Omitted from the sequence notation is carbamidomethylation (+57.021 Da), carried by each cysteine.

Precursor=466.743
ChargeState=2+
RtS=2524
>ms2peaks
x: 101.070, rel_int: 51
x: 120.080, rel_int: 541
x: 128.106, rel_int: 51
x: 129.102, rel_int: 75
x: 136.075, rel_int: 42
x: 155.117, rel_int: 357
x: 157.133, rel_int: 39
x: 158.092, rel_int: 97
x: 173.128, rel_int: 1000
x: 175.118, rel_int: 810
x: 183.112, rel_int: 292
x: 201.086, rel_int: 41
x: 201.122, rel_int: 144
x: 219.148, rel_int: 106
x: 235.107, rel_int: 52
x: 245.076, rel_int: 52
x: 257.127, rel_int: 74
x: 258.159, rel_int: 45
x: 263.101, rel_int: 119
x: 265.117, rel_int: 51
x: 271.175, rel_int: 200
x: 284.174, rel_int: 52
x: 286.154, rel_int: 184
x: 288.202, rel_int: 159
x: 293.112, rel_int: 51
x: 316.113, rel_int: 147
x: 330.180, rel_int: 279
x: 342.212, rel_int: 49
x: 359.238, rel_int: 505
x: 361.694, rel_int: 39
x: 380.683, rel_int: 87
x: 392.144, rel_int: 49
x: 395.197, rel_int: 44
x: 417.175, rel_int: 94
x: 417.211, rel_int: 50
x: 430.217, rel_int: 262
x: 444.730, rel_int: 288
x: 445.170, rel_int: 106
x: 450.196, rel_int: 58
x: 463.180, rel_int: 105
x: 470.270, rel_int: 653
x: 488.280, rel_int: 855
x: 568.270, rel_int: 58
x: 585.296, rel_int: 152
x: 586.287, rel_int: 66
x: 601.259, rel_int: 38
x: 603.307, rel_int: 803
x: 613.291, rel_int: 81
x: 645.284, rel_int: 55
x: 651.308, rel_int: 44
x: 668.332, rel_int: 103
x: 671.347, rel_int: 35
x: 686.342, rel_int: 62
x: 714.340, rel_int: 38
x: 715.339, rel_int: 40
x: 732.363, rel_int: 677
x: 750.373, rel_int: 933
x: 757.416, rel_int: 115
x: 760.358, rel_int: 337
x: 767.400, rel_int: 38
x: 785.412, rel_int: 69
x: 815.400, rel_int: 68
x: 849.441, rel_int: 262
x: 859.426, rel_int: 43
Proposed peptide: T(-18.01)VFDEAIR - 0.55; else TVFD(-18.01)EAIR - 0.30; else TVFDE(-18.01)AIR - 0.05
The doubt is over which residue is modified.
Observed mass: 931.471 Da
Matched peaks for the leading candidate: 750.373 [y6], 488.280 [y4], 175.118 [y1], 603.307 [y5], 732.363 [y6-H2O], 470.270 [y4-H2O], 120.080 [immonium F], 359.238 [y3], 155.117 [a2], 183.112 [b2], 330.180 [b3], 849.441 [y7], 271.175 [y2-NH3], 288.202 [y2], 585.296 [y5-H2O], 316.113 [DEA internal], 263.101 [FD internal], 463.180 [FDEA internal], 158.092 [y1-NH3], 645.284 [b6], 245.076 [DE internal], 235.107 [FD-CO internal], 342.212 [y3-NH3], 392.144 [FDE internal], 201.086 [EA internal]

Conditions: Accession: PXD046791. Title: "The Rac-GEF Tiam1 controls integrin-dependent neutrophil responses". The sample is from Mus musculus. Sample details: material: neutrophils; treatment: fMLP; bait GST-Rac1-G15A; extract: GST-Rac1-G15A pull-down, high-pH reversed-phase fractions. The digestion used trypsin. Spectra were acquired by HCD fragmentation; the instrument was Orbitrap Fusion Lumos.